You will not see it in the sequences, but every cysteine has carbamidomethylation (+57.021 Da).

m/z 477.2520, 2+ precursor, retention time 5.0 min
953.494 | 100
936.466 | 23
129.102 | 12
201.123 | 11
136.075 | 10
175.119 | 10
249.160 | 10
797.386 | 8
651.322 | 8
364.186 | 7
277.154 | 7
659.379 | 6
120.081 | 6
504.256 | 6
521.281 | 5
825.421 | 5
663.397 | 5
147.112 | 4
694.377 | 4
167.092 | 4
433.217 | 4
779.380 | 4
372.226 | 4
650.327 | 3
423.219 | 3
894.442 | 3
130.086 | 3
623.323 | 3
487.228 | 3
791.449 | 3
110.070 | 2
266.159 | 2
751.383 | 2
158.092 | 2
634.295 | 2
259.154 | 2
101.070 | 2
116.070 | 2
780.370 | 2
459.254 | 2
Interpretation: RFEAFQR [high]
Modifications: none
Calculated monoisotopic mass: 952.4879 Da
Intensity explained: 56%
Backbone bonds with an ion: 6 of 6
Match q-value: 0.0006
Peaks accounted for:
ion	m/z
immonium Q	101.07
immonium F	120.08
y1-NH3	158.09
y1	175.12
b3	433.22
b4-NH3	487.23
b4	504.26
y4	521.28
a5	623.32
b5-NH3	634.30
y5	650.33
b5	651.32
a6	751.38
b6	779.38
y6-NH3	780.37
y6	797.39
prec	953.49

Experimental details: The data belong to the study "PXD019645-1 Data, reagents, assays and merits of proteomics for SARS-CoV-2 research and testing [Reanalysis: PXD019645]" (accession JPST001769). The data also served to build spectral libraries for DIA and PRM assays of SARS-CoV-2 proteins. Digestion was done with trypsin. Instrument | Orbitrap Fusion Lumos.